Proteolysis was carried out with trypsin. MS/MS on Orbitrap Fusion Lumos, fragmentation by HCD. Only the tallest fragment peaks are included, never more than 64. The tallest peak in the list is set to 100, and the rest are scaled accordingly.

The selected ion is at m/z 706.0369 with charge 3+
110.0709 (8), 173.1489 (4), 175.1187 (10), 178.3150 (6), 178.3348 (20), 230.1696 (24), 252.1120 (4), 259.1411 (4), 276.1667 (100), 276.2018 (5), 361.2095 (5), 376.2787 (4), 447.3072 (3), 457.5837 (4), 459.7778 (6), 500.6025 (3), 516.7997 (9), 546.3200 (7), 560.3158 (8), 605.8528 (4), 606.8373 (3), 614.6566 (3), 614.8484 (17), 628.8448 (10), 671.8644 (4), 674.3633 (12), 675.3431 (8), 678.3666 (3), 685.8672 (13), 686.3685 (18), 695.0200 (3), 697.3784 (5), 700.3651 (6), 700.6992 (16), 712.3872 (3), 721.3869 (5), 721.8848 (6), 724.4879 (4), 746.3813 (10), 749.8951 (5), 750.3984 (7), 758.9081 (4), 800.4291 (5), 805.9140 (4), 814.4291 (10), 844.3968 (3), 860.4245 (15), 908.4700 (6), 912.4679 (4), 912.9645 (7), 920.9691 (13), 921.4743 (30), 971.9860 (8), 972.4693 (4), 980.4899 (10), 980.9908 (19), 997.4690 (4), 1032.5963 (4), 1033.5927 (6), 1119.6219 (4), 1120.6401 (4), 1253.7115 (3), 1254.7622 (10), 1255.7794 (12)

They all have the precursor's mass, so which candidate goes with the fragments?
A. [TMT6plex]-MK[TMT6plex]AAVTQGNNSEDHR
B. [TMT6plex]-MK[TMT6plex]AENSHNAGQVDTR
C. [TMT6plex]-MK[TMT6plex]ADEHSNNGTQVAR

The answer is B. b and y ions matched in the spectrum: 2 for A, 16 for B and 4 for C.

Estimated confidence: almost certain
What each peak is: 110.0709 = imm. H, 175.1187 = y1, 230.1696 = whole tag, 259.1411 = y2-NH3, 276.1667 = y2, 361.2095 = b1, 459.7778 = b4++, 516.7997 = b5++, 560.3158 = b6++, 628.8448 = b7++, 675.3431 = y6, 685.8672 = b8++, 686.3685 = b8++ isotope, 700.3651 = precursor-NH3+++, 712.3872 = b9-H2O++, 721.3869 = b9++, 721.8848 = b9++ isotope, 746.3813 = y7, 749.8951 = b10++, 750.3984 = b10++ isotope, 860.4245 = y8, 912.4679 = b13-NH3++, 912.9645 = b13-NH3++ isotope, 920.9691 = b13++, 1032.5963 = b5, 1119.6219 = b6